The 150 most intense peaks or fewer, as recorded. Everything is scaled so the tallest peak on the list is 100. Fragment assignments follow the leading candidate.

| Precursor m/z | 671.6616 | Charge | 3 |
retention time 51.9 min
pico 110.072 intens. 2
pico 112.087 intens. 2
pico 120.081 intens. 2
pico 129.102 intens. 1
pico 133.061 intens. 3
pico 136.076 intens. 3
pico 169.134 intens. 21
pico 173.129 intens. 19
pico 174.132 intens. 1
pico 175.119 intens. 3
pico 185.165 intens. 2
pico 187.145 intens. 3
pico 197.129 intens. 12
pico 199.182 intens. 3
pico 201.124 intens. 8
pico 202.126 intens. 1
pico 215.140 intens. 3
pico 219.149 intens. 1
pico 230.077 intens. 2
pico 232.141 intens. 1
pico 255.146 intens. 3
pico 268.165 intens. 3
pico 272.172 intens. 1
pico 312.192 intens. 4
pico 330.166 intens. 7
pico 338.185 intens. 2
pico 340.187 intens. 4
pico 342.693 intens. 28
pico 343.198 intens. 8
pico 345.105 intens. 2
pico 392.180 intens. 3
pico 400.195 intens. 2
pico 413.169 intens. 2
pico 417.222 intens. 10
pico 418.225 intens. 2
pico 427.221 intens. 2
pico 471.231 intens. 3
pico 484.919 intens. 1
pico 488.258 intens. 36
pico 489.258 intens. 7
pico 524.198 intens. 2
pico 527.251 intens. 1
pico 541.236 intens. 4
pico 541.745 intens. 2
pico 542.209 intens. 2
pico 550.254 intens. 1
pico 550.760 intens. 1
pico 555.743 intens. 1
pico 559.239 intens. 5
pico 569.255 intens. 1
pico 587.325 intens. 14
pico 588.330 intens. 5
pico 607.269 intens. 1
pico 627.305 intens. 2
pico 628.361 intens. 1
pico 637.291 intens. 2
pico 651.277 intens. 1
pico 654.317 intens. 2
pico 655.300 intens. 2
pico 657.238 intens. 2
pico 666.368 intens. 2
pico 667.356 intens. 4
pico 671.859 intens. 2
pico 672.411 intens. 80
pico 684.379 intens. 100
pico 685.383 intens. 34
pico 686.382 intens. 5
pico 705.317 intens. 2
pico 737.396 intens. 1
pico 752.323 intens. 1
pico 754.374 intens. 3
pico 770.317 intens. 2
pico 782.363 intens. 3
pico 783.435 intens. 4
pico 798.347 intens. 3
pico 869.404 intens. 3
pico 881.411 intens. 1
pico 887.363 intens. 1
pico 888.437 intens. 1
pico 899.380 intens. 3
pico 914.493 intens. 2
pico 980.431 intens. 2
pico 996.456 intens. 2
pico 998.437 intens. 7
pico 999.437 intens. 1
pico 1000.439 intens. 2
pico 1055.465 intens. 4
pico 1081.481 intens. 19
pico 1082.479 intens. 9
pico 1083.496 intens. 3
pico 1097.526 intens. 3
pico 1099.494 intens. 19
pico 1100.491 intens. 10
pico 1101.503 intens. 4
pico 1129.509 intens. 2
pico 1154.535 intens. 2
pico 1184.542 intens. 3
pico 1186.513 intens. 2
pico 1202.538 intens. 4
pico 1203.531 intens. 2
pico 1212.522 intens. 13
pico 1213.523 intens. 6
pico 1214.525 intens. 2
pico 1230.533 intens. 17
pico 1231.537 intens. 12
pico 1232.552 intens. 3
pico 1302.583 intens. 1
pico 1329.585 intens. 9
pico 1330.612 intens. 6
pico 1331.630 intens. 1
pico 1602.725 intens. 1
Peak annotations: y1 +R = 175.119, y2 +G = 232.141, y4 +GQ = 417.222, y5 +A = 488.258, y6 +V = 587.325, y7 +P = 684.379, y7 2+ = 342.693, y9 +MV = 914.493, b2 +SL = 201.124, b3 +E = 330.166, b7 = 782.363, b8 +S = 869.404, b9 +E = 998.437, b10 +T = 1099.494, b10 2+ = 550.254, b11 +M = 1230.533, b12 +V = 1329.585, y4-NH3 = 400.195, y5-NH3 = 471.231, y7-NH3 = 667.356, b6-H2O = 627.305, b9-H2O = 980.431, b10-H2O = 1081.481, b11-H2O = 1212.522, a2 = 173.129, a7 = 754.374, a11 = 1202.538, internal VP-CO = 169.134, internal VP = 197.129, internal PVA = 268.165, immonium H = 110.072, immonium R-NH3 = 112.087, a2 M+1 = 174.132, b2 M+1 = 202.126, y7 2+ M+1 = 343.198, y4 M+1 = 418.225, y5 M+1 = 489.258, b10 2+ M+1 = 550.760, y6 M+1 = 588.330, y7 M+1 = 685.383, y7 M+2 = 686.382, b9 M+1 = 999.437, b10-H2O M+1 = 1082.479, b10 M+1 = 1100.491, b10 M+2 = 1101.503, a11 M+1 = 1203.531, b11-H2O M+1 = 1213.523, b11-H2O M+2 = 1214.525, b11 M+1 = 1231.537
Best candidate: SLELSDHSETMVPVAGQGR
Match confidence: 99%
PTMs: none
Formula: C83H137N25O31S
Theoretical neutral mass: 2011.9633 Da
Precursor mass error: -0.2 ppm
Bond coverage: 13 of 18
Observed mass: 2011.963 Da
Stretches of unproven order: S1-L2, L4-H7, G16-Q17

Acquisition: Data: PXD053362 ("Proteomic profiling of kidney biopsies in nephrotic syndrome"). Sample source (organism): Homo sapiens. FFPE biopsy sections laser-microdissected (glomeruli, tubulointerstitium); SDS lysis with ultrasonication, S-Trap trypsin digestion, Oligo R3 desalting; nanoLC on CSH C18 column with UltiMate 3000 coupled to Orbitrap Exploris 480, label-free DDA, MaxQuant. Protease: trypsin. These are HCD spectra acquired on Orbitrap Exploris 480.